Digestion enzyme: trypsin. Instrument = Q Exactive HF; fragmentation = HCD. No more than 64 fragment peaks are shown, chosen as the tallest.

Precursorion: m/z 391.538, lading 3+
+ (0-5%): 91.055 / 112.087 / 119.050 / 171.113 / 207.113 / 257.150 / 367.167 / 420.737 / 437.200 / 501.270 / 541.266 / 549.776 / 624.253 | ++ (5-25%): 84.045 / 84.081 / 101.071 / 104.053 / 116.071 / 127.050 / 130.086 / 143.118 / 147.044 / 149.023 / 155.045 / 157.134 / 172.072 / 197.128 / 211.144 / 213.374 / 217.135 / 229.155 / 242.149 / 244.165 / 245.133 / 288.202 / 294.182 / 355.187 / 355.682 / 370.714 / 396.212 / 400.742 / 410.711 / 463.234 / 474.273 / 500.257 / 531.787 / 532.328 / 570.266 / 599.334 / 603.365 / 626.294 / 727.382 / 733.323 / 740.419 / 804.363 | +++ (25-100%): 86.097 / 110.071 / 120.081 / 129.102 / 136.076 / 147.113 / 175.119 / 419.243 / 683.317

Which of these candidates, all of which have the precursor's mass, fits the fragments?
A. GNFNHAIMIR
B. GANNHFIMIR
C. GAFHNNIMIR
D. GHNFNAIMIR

Answer: A
The b and y ions that match come to 9 for A, 4 for B, 4 for C and 5 for D.

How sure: 0.99
Ions assigned: L/I immonium 86.097; M immonium 104.053; H immonium 110.071; R-NH3 immonium 112.087; F immonium 120.081; b2-NH3 155.045; b2 172.072; y1 175.119; y2 288.202; y6++ 370.714; y3 419.243; y8++ 501.270; y4 532.328; y9-NH3++ 549.776; y5 603.365; b6-NH3 624.253; y6 740.419